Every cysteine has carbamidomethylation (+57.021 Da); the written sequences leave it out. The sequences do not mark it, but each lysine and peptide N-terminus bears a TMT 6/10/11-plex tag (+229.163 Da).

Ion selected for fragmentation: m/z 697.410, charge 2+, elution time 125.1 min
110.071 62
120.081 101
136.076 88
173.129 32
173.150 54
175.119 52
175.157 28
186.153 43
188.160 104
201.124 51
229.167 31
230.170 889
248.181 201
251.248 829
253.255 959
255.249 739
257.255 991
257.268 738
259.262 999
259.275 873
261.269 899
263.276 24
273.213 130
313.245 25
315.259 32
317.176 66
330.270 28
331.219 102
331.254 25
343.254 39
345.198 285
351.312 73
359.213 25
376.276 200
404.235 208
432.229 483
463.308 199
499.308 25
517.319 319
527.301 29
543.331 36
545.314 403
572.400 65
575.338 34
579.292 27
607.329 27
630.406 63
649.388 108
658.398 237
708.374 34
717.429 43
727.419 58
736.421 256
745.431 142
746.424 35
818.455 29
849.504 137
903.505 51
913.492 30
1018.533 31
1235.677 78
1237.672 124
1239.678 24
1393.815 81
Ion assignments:
230.17 → cleaved tag
345.20 → b1
376.28 → y1
404.24 → a2
432.23 → b2
463.31 → y2
517.32 → a3
527.30 → b3-H2O
545.31 → b3
630.41 → a4
649.39 → y3
658.40 → b4
727.42 → b5-H2O
736.42 → y4
745.43 → b5
849.50 → y5
913.49 → b6-H2O
1018.53 → b7
1393.82 → prec
Match: DSIISWSK (99%)
Mods: only the fixed ones | Monoisotopic mass: 1392.8019 Da | Explained intensity: 31% | Bond coverage: 7 of 7 | Protein match: Carboxypeptidase D (MGAL_10B083876, A0A8B6FJR5) | Position in protein: 641-648 | Order taken from the database: none

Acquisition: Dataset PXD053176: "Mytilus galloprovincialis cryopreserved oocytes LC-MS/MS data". In terms of species, the sample is from Mytilus galloprovincialis. Recorded for this sample: material: oocytes; multiplexed conditions: seawater control, DMSO 1.5 M, ethylene glycol 1.5 M, each cryoprotectant with flash freezing or monitored slow freezing; fraction: 6. Digestion was done with trypsin. Analysis was carried out on LTQ Orbitrap Elite.